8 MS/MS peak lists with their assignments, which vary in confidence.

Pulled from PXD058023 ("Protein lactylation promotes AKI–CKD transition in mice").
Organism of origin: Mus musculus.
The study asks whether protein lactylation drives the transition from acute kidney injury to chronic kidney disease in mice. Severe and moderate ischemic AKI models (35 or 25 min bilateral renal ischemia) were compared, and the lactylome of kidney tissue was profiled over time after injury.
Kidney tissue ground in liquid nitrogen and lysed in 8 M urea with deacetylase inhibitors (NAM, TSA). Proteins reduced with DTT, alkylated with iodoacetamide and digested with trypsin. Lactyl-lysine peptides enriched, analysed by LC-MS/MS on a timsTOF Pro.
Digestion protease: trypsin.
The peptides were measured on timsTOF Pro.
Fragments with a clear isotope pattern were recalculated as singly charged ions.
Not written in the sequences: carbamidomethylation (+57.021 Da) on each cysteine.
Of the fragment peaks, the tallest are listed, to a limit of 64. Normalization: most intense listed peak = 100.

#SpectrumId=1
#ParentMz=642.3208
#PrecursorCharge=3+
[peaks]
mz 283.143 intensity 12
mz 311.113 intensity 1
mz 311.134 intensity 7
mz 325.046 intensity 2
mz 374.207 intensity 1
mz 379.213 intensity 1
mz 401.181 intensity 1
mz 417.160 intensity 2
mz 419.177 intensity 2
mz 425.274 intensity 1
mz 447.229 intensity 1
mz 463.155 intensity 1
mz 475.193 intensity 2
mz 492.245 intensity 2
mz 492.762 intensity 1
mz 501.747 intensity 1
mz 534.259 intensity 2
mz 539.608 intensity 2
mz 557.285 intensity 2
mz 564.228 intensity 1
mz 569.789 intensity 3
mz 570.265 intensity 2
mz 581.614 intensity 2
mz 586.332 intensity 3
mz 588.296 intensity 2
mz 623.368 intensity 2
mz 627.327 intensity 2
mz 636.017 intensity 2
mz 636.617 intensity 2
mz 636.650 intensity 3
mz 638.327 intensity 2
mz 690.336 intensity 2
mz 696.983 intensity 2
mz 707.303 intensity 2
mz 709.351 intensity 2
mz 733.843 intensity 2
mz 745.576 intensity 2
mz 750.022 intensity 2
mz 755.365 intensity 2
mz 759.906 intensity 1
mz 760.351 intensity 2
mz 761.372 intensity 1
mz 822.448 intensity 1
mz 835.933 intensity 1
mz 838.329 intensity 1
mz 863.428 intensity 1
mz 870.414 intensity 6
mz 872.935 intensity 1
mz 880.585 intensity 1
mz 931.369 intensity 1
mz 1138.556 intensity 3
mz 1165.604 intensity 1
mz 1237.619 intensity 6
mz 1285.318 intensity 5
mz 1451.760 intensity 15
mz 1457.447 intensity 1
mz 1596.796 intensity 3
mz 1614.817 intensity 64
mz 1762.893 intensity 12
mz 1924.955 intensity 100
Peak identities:
374.207,y_3 +QAR
760.351,y_6 +EQE
1138.556,y_9 +HQL
569.789,y_9^2
1237.619,y_10 +V
1451.760,y_11 +K(+86.04)
1614.817,y_12 +Y
311.134,b_2 +YF
1165.604,b_8
492.245,y_8-18^2
1596.796,y_12-18
872.935,y_13-17^2
283.143,a_2
636.650,precursor-17^3
1924.955,precursor
Candidate peptides: {"YFYK(+86.04)VHQLEQEQAR": 0.30}
Measured neutral mass: 1923.941 Da

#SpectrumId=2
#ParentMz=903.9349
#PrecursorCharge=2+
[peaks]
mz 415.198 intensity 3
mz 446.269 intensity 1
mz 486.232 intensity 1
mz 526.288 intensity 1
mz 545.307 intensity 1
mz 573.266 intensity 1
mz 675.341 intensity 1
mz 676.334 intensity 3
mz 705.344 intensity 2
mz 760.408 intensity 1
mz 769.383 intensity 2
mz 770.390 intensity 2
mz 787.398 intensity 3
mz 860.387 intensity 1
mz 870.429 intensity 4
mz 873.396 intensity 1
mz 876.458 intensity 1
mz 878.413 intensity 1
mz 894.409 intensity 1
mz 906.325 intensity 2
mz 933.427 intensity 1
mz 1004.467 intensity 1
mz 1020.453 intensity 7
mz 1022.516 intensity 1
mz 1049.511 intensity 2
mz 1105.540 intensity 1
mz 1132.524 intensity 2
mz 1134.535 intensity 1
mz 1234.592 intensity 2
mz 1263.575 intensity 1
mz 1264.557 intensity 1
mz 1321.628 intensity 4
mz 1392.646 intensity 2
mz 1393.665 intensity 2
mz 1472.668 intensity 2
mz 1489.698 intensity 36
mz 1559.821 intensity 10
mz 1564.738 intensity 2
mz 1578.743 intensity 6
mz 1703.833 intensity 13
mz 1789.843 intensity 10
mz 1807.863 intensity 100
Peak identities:
446.269,y_4
933.427,y_8
1020.453,y_9 +S
1234.592,y_10 +K(+86.04)
1321.628,y_11 +S
1392.646,y_12 +A
1578.743,y_13 +W
415.198,b_3 +DLW
486.232,b_4 +A
573.266,b_5 +S
787.398,b_6 +K(+86.04)
769.383,b_6-18
Candidate peptides: {"DLWASK(+86.04)SDNEETLGR": 0.40}
Measured neutral mass: 1805.855 Da

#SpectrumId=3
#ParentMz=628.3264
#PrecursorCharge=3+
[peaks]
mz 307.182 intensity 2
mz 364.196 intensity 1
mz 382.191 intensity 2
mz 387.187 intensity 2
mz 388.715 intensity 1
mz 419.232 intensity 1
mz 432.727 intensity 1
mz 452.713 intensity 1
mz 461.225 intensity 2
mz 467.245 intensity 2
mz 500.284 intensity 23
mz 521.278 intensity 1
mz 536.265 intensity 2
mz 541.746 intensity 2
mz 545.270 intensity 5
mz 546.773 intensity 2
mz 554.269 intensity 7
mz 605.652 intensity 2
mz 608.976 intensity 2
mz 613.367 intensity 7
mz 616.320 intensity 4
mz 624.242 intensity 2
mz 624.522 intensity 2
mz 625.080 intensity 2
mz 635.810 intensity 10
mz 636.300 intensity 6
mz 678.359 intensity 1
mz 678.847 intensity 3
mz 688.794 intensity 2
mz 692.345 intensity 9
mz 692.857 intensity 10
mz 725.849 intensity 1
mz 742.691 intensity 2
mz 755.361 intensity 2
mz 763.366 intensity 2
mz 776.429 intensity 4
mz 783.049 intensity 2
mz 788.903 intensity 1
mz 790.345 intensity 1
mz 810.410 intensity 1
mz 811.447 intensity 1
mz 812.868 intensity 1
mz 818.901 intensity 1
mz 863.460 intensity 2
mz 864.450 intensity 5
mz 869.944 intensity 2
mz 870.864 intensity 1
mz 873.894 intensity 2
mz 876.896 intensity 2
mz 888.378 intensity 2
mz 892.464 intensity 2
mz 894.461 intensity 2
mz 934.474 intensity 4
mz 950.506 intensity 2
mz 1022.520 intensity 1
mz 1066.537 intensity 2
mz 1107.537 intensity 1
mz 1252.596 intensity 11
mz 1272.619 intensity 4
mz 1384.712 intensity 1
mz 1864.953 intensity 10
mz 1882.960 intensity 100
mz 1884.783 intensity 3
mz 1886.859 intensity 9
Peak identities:
500.284,y_4
613.367,y_5 +I
307.182,y_5^2
776.429,y_6 +Y
388.715,y_6^2
863.460,y_7 +S
950.506,y_8 +S
892.464,y_15^2
467.245,b_8^2
1107.537,b_10 +SS
554.269,b_10^2
635.810,b_11^2 +Y
692.345,b_12^2 +I
545.270,b_10-18^2
1252.596,b_11-18
788.903,b_14-17^2
1882.960,precursor
Candidate peptides: {"VPEHAK(+72.02)QASSYIPLDR": 0.25}
Measured neutral mass: 1881.957 Da

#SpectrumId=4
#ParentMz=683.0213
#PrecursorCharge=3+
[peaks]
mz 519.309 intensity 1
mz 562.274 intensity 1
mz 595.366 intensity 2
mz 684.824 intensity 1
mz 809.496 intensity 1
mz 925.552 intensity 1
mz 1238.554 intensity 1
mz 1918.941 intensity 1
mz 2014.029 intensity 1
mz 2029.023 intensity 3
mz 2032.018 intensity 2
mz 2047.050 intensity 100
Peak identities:
595.366,y_5
809.496,y_6 +K(+86.04)
519.309,y_8^2 +ID
1918.941,y_15
562.274,b_9^2
1238.554,b_10 +D
2047.050,precursor
Candidate peptides: {"KNCHLNENIDK(+86.04)GLLHR": 0.40}
Measured neutral mass: 2046.042 Da

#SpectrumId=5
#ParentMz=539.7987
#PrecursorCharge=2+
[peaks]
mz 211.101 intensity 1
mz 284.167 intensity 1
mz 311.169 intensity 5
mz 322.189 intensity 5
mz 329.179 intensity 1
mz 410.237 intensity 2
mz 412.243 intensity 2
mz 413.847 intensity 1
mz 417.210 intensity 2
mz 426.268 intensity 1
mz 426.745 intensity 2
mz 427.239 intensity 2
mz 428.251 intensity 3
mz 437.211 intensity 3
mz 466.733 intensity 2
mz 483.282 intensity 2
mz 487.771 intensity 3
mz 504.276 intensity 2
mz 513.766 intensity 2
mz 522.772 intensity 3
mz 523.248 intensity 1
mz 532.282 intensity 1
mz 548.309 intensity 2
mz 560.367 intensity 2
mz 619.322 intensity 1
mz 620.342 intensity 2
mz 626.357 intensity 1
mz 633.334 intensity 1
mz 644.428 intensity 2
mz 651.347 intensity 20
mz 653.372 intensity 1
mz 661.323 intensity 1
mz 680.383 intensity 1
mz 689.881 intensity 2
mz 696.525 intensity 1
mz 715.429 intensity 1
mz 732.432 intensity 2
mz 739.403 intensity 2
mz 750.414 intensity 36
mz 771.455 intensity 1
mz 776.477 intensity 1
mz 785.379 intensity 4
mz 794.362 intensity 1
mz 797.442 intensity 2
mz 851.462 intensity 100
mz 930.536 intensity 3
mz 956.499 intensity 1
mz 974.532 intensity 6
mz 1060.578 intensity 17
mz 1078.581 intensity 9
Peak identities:
322.189,y_2 +FR
437.211,y_3 +D
651.347,y_4 +K(+86.04)
750.414,y_5 +V
851.462,y_6 +T
329.179,b_3 +NLT
428.251,b_4 +V
633.334,y_4-18
311.169,b_3-18
410.237,b_4-18
739.403,b_6-18
Candidate peptides: {"NLTVK(+86.04)DFR": 0.90}
Modified residues: hydroxyisobutyrylation on K5; Mass error: +0.9 ppm; Cleavages seen: 5 of 7; Organism: Mus musculus; Measured neutral mass: 1077.583 Da; Order taken from the database: N1-L2, F7-R8

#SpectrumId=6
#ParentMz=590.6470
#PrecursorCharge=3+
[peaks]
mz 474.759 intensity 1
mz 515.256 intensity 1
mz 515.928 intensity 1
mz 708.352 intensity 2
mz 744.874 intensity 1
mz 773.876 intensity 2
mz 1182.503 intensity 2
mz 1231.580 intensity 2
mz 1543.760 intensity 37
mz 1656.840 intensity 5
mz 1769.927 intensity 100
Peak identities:
708.352,y_10^2
1543.760,y_12 +GA
515.256,y_12^3
1656.840,y_13 +I
1769.927,precursor
Candidate peptides: {"IIGAGKPWHK(+86.04)NCFR": 0.25, "IIGAGK(+86.04)PWHKNCFR": 0.10}
The fragments leave the site open.
Measured neutral mass: 1768.919 Da

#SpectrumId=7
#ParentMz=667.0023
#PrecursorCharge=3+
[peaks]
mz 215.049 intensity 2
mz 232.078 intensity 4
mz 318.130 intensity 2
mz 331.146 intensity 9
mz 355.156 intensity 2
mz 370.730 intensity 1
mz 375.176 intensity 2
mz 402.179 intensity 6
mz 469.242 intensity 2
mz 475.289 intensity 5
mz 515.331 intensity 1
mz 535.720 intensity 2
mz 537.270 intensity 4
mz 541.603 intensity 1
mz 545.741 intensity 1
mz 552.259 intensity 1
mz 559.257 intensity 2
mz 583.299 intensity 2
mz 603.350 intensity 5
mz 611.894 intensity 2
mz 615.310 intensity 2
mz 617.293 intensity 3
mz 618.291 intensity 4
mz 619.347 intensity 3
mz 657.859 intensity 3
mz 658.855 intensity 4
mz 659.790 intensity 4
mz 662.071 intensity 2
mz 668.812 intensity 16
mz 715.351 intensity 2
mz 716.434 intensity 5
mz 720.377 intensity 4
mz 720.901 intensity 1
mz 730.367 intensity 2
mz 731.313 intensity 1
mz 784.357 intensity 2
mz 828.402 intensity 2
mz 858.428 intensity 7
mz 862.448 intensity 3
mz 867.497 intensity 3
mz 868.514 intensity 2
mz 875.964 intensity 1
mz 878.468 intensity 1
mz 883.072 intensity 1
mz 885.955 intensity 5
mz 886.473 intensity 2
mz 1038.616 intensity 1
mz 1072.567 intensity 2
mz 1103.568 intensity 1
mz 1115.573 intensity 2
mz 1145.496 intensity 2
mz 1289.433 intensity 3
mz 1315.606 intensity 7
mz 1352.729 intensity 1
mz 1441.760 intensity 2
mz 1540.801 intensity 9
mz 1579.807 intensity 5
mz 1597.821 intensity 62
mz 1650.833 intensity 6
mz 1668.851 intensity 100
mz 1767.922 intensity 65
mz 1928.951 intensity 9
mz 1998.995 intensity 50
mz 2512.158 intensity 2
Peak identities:
867.497,y_6
619.347,y_10^2
1352.729,y_11 +D
720.377,y_12^2 +S
1540.801,y_13 +T
1597.821,y_14 +G
1668.851,y_15 +A
1767.922,y_16 +V
232.078,b_2 +AC
331.146,b_3 +V
402.179,b_4 +A
537.270,y_4-17
1579.807,y_14-18
1650.833,y_15-18
875.964,y_16-17^2
1998.995,precursor
Candidate peptides: {"ACVAGTSDAEAVK(+86.04)VLEHR": 0.35}
Measured neutral mass: 1997.985 Da

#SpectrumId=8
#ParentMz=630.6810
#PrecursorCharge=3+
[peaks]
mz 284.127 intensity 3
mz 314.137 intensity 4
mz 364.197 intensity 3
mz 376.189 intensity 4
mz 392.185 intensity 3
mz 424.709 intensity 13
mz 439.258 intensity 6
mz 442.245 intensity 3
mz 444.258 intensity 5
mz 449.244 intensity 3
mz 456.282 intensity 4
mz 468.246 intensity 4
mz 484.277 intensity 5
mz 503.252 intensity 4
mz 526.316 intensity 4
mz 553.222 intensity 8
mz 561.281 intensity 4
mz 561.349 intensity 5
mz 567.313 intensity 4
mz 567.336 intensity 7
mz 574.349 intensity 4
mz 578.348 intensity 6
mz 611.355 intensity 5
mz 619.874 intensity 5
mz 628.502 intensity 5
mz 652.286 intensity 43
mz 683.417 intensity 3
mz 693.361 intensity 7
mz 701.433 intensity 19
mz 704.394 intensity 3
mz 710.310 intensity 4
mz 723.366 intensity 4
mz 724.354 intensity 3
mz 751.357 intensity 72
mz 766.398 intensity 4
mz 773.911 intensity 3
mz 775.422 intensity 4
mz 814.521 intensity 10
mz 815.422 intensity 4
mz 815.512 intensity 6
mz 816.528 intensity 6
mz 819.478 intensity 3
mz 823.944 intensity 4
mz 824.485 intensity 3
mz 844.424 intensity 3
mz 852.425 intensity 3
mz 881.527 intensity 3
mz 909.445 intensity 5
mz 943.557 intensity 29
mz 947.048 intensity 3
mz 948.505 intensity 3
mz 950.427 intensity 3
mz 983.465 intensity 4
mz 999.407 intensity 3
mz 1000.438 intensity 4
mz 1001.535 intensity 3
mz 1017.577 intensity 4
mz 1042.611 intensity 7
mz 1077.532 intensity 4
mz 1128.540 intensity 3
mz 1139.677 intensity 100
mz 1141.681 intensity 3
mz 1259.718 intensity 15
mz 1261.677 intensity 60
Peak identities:
701.433,y_5
814.521,y_6 +L
943.557,y_7 +E
1042.611,y_8 +V
1139.677,y_9 +P
619.874,y_10^2 +V
553.222,b_5
652.286,b_6 +V
751.357,b_7 +V
424.709,b_8^2 +P
766.398,b_13^2
611.355,y_10-17^2
723.366,a_7
439.258,int. PVEL
456.282,int. LQK(+86.04)
567.313,int. PVELQ
Candidate peptides: {"HCPSAVVPVELQK(+86.04)LAR": 0.85}
Modified residues: hydroxyisobutyrylation on K13; Mass error: +1.0 ppm; Cleavages seen: 8 of 15; Organism: Mus musculus; Measured neutral mass: 1889.021 Da; Order taken from the database: H1-A5, Q12-K13, L14-R16